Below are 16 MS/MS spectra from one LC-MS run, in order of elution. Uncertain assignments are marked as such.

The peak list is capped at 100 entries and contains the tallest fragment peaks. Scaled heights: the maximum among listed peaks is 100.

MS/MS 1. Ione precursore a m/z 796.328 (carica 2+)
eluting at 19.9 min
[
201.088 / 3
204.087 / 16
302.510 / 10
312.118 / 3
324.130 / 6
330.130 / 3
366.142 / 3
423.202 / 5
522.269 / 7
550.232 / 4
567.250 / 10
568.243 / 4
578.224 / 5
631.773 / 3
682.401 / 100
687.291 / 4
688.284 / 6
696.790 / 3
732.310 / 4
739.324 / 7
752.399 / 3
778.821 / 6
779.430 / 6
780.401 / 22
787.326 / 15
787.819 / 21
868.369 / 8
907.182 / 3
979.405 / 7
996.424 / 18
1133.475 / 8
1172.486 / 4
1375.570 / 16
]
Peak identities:
y5 739.324
y6 868.369
y7 996.424
y8 1133.475
y8²⁺ 567.250
y9²⁺ 631.773
b2 201.088
b3 330.130
y7-NH3 979.405
y10-H2O²⁺ 687.291
b3-H2O 312.118
b5-H2O 578.224
p-H2O²⁺ 787.326
p-NH3²⁺ 787.819
Putative peptide: EAEEHQETQC(+119.00)LR
Estimated probability: 0.85
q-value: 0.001
Protein match: Retinoic acid receptor responder protein 2 (RARRES2, Q99969)
Order not shown by the fragments: E1-A2, T8-R12

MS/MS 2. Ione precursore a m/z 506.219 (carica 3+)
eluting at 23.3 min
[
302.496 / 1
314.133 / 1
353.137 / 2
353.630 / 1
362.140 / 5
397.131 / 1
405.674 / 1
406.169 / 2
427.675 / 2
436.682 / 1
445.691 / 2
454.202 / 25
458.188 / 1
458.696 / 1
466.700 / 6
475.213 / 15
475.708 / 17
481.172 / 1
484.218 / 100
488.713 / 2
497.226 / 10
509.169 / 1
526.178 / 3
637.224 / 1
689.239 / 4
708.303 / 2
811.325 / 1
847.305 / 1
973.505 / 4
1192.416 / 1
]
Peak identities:
y2 397.131
y3 526.178
y4 689.239
y6 847.305
y9 1192.416
Putative peptide: VKPTDEGTYEC(+119.00)R
Estimated probability: 0.40

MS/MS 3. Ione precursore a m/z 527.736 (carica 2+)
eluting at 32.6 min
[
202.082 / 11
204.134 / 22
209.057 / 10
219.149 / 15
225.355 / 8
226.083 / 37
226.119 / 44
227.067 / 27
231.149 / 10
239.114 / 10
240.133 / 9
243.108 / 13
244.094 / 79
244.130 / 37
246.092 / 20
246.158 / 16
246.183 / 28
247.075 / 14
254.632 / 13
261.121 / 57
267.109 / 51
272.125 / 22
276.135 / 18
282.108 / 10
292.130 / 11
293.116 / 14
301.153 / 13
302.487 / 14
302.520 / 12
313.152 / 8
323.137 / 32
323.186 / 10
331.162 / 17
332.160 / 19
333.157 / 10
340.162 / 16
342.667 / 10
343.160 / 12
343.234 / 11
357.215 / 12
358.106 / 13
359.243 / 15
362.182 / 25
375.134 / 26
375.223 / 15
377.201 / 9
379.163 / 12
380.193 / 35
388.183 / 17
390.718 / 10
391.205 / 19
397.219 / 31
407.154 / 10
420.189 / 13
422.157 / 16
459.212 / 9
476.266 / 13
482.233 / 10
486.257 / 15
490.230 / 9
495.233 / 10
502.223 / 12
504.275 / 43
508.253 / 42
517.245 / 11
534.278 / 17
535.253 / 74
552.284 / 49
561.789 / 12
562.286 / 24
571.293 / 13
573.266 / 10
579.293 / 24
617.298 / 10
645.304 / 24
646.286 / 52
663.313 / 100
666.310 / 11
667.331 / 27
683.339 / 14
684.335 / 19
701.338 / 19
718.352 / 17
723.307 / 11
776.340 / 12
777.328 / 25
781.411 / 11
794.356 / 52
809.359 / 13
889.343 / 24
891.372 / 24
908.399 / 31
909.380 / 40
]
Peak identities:
y2 261.121
b2 244.130
b3 331.162
b4 388.183
b5 535.253
b6 663.313
b6²⁺ 332.160
b7 794.356
b8 908.399
y2-H2O 243.108
y2-NH3 244.094
y3-NH3 375.134
b2-H2O 226.119
b3-H2O 313.152
b5-H2O 517.245
b6-H2O 645.304
b6-NH3 646.286
b7-H2O 776.340
b7-NH3 777.328
b8-NH3 891.372
internal-SGF 292.130
internal-GFQ 333.157
internal-SGFQ 420.189
Putative peptide: KDSGFQMNQ
Estimated probability: 0.99
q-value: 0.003
Protein match: Serotransferrin (TF, P02787)
Order not shown by the fragments: K1-D2

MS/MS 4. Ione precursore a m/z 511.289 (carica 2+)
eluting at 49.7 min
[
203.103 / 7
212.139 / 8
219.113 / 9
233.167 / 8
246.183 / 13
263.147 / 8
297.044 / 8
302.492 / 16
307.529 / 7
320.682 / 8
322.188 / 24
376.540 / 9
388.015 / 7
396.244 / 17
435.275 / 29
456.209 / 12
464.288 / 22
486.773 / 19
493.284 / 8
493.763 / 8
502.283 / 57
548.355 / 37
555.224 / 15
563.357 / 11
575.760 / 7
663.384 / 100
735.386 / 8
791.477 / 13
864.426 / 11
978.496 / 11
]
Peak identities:
y2 322.188
y3 435.275
y4 548.355
y5 663.384
y6 791.477
y6²⁺ 396.244
b4-H2O 456.209
a2 203.103
p-H2O²⁺ 502.283
Putative peptide: ETKDLLFR
Estimated probability: 0.99
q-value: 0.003
Protein match: Serotransferrin (TF, P02787)
Order not shown by the fragments: E1-T2, F7-R8

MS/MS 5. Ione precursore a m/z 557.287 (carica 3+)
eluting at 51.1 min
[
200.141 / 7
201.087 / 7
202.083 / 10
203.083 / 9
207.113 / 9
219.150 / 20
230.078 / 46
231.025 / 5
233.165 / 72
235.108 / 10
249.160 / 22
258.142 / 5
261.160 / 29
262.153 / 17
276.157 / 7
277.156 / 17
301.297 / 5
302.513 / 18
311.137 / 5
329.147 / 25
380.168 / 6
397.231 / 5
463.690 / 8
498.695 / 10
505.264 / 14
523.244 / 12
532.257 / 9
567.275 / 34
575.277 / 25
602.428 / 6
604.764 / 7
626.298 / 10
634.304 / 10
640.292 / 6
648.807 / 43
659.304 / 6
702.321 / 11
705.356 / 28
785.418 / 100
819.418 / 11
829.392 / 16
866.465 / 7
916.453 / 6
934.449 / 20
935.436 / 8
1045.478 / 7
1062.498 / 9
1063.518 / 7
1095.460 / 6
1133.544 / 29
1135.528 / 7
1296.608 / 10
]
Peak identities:
y2 276.157
y4 505.264
y5 634.304
y6 819.418
y7 934.449
y8 1062.498
y9 1133.544
y9²⁺ 567.275
y10 1296.608
y10²⁺ 648.807
y11²⁺ 705.356
b2 261.160
y2-H2O 258.142
y8-NH3 1045.478
y8-NH3²⁺ 523.244
y10-NH3²⁺ 640.292
a2 233.165
internal-YA-CO 207.113
internal-YA 235.108
internal-IY-CO 249.160
internal-IY 277.156
Putative peptide: FLIYAQDK(+57.02)ETQEK
Estimated probability: 0.75

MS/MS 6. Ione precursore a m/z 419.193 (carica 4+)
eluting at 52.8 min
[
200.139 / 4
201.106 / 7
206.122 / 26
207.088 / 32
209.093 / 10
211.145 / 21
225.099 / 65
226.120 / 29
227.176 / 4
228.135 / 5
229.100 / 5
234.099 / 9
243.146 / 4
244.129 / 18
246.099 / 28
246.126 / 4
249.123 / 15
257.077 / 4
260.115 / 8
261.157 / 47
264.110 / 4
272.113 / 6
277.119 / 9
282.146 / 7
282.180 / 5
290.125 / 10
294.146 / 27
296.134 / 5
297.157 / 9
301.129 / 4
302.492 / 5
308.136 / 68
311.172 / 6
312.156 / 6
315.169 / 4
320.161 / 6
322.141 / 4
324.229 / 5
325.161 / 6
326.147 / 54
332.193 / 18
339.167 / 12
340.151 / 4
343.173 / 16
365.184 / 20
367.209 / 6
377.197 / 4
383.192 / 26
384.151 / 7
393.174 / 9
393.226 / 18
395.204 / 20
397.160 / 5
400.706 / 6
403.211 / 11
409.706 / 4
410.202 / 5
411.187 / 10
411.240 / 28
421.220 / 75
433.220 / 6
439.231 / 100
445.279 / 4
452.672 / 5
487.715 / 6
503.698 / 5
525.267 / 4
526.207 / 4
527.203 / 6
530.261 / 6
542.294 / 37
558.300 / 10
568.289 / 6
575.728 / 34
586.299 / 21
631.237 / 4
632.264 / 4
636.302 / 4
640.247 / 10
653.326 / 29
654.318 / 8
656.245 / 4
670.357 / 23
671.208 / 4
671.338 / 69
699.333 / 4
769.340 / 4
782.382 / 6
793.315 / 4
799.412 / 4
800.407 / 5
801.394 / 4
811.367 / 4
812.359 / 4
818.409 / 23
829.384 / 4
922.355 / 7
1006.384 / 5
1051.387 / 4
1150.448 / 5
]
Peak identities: -
Putative peptide: unknown

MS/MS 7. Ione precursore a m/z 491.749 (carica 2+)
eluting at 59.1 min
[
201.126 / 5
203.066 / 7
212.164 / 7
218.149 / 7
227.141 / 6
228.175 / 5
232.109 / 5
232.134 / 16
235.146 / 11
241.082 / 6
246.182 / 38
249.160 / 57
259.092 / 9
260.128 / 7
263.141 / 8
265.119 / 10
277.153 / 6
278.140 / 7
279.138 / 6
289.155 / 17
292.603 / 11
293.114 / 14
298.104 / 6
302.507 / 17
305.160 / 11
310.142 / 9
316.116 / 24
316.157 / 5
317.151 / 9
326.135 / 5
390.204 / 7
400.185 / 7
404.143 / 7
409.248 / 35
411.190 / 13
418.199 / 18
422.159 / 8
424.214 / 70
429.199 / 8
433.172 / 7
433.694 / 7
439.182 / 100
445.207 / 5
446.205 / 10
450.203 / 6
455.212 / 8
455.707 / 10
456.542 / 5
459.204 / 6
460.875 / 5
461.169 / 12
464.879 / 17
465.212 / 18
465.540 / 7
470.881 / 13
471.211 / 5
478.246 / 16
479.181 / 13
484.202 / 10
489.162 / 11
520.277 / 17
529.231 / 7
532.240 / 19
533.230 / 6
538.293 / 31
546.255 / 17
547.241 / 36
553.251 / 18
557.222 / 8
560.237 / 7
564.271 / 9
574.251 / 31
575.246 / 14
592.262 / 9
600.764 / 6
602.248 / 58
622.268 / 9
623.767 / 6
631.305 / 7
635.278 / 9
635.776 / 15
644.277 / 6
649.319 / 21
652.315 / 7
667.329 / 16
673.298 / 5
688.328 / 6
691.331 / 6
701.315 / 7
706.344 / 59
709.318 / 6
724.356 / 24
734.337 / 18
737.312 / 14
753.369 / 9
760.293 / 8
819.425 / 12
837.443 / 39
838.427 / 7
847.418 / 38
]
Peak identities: -
Putative peptide: unknown

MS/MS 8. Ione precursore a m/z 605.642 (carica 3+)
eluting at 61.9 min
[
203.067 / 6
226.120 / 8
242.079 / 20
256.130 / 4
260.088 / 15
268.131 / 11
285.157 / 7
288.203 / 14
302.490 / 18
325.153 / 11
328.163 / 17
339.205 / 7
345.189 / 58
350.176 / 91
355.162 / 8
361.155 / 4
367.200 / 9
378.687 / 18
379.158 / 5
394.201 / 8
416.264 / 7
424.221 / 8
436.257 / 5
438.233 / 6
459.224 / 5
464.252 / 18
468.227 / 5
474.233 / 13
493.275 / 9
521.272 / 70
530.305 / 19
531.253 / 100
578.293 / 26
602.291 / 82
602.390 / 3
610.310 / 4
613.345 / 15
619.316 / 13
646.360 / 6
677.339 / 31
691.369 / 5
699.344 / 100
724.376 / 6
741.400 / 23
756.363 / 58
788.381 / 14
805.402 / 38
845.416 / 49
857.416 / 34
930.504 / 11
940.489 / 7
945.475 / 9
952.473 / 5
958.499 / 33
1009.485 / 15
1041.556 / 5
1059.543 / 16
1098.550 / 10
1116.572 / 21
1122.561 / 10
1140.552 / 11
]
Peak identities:
y3 345.189
y4 474.233
y5 531.253
y6 602.291
y7 699.344
y7²⁺ 350.176
y8 756.363
y8²⁺ 378.687
y9 857.416
y12 1140.552
y13²⁺ 619.316
b3 268.131
b4 325.153
b6 521.272
b7 578.293
b10 845.416
b11 958.499
b12 1059.543
b13 1116.572
y3-NH3 328.163
y10-H2O 952.473
y12-H2O 1122.561
y13-H2O²⁺ 610.310
b11-H2O 940.489
b12-H2O 1041.556
b13-H2O 1098.550
a6 493.275
a11 930.504
internal-GPA 226.120
internal-TGP 256.130
internal-PAGE 355.162
internal-P(+15.99)GPV 367.200
internal-P(+15.99)GPVG 424.221
internal-PP(+15.99)GPV 464.252
Putative peptide: GPP(+15.99)GPVGPP(+15.99)GLTGPAGEP(+15.99)GR
Estimated probability: 0.70

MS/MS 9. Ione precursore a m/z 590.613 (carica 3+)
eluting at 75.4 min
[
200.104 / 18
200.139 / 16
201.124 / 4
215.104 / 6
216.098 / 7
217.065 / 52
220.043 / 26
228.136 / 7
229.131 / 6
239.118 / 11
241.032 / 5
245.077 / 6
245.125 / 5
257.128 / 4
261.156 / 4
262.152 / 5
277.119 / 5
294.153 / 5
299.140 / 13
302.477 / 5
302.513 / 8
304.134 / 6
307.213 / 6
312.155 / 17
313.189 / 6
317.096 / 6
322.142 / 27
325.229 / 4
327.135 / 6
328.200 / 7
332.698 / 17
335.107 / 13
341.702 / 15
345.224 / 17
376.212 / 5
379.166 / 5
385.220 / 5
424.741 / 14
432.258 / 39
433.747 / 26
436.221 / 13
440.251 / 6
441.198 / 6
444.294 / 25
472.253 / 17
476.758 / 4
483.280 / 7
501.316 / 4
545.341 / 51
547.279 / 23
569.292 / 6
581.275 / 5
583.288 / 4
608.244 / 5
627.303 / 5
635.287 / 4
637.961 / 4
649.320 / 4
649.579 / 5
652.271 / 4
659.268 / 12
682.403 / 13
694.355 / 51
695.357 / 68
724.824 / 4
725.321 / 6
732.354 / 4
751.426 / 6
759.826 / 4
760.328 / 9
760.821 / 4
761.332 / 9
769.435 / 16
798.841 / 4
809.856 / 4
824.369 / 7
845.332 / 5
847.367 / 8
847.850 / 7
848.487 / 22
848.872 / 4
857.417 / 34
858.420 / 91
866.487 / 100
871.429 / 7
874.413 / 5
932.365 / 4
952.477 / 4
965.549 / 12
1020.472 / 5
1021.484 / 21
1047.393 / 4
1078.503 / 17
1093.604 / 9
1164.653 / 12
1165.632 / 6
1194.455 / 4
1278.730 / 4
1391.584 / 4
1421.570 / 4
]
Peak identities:
y4 659.268
y6 845.332
y7 932.365
y8 1047.393
y10²⁺ 608.244
Putative peptide: LLQVTPADSGEYVC(+119.00)R
Estimated probability: 0.35

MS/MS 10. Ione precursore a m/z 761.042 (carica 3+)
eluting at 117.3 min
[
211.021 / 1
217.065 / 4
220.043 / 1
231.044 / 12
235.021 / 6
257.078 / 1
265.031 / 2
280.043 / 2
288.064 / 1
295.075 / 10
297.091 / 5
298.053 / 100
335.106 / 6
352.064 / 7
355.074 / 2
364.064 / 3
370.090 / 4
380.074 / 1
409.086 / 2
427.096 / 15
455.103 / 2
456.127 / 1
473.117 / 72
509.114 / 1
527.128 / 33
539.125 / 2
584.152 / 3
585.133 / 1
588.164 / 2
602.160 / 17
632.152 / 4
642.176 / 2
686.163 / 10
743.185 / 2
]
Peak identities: -
Putative peptide: MAKMIDERQQELTHQEHR selected as M+1
Estimated probability: 0.35

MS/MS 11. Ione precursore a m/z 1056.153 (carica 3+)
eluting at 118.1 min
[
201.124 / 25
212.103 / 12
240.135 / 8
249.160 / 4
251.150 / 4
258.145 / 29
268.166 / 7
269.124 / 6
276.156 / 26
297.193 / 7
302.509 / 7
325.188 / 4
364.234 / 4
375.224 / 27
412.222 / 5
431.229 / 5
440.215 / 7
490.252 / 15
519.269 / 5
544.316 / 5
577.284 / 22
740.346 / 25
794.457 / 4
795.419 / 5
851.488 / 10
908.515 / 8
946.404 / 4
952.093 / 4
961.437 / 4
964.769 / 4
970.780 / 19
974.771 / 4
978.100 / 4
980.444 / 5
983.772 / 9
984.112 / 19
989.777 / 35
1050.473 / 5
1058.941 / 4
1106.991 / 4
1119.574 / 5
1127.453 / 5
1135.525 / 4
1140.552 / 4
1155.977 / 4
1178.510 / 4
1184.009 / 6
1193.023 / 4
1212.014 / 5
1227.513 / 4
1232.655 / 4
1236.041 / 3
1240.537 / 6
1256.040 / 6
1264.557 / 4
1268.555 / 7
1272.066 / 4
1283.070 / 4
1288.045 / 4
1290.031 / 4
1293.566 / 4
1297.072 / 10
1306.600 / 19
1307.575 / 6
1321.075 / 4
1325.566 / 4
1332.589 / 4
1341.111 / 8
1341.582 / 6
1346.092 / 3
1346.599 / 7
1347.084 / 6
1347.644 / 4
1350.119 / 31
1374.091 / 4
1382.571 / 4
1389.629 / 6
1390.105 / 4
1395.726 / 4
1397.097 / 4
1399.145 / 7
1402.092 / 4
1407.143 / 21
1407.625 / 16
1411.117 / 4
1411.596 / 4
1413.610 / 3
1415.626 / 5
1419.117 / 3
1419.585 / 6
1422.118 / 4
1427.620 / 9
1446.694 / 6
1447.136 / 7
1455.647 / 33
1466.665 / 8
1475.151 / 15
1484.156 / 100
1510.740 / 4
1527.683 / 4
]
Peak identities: -
Putative peptide: not identified

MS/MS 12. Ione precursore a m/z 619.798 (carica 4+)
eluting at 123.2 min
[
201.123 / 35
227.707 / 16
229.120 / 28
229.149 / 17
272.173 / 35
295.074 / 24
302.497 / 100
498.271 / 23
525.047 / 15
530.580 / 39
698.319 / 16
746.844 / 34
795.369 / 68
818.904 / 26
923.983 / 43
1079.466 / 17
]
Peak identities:
y11²⁺ 698.319
y12²⁺ 746.844
y13²⁺ 795.369
y13³⁺ 530.580
b2 229.120
a2 201.123
Putative peptide: DIIDFPSVPPGVLYDVSHQC(+119.00)R
Estimated probability: 0.35

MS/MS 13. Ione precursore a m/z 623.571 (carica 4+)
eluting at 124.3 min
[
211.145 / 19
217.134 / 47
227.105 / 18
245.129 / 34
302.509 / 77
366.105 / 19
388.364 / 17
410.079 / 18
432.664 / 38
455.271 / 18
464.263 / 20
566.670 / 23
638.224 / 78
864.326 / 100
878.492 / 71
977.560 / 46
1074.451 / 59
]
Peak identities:
y5 638.224
y7 864.326
y7²⁺ 432.664
y9 1074.451
b5 464.263
b9 878.492
b10 977.560
internal-PI 211.145
internal-PF-CO 217.134
internal-PF 245.129
Putative peptide: AVVHGILMGVPVPFPIPEPDGC(+119.00)K
Estimated probability: 0.35

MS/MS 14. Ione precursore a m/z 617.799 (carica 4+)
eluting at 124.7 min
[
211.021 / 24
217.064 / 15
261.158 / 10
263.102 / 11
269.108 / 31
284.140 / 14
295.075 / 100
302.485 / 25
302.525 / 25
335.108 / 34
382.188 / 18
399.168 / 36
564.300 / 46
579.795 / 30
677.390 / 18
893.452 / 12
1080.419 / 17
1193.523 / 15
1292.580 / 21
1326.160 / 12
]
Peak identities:
y5 564.300
y6 677.390
y8 893.452
b2 269.108
b3 382.188
b8 1080.419
b9 1193.523
b10 1292.580
y10-H2O²⁺ 579.795
internal-FI 261.158
internal-DF 263.102
internal-PW 284.140
internal-PWD 399.168
Putative peptide: MHITLC(+119.00)DFIVPWDTLSTTQK
Estimated probability: 0.35

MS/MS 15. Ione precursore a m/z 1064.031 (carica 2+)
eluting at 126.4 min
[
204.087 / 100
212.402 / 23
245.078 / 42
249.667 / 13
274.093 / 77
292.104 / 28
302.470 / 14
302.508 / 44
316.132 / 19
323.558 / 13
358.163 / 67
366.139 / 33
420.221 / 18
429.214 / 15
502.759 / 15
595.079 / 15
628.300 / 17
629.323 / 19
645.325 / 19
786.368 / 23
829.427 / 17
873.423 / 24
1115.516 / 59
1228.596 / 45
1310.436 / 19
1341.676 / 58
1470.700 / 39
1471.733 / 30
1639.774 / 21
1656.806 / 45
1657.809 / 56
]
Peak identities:
y7 873.423
y9 1115.516
y10 1228.596
y11 1341.676
y13 1656.806
b2 245.078
b3 358.163
b6 786.368
y13-NH3 1639.774
internal-IWE 429.214
y13 iso1 1657.809
Putative peptide: EDLIWELLNQAQEH(+57.02)FGK
Estimated probability: 0.65
Runners-up: EDLIWELLNQAQEHFGK(+57.02), probability 0.05

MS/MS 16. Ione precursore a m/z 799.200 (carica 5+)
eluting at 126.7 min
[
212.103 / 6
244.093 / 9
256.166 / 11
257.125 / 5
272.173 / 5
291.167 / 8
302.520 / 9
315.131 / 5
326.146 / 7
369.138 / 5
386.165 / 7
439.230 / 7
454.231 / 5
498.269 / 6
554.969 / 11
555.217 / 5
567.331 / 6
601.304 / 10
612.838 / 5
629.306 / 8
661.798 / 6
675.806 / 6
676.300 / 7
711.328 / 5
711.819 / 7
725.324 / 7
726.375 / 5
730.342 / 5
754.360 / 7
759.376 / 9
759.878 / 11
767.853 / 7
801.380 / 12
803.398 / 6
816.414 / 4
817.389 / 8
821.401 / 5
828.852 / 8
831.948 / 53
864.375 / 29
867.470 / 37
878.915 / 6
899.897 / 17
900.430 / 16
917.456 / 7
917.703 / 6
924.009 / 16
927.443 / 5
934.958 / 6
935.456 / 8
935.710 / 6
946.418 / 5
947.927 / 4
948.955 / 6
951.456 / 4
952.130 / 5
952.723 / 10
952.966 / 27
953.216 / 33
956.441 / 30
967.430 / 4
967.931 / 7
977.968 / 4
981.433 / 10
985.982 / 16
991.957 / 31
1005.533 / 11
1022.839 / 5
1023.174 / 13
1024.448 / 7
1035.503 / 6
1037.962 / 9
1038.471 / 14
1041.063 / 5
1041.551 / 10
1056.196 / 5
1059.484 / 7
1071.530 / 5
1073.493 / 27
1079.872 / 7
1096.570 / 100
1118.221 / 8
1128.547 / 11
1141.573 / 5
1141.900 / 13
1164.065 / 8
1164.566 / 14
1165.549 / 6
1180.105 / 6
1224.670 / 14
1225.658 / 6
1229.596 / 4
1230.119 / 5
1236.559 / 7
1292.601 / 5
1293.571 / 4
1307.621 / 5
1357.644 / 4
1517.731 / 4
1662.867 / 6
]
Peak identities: -
Putative peptide: unknown

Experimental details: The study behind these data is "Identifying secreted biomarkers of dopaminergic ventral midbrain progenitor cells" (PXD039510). The biological source of the sample is Homo sapiens. Experimental condition: method: label-free LC-MS/MS, Q Exactive HF-X. Enzyme: trypsin. The data were collected using HCD fragmentation.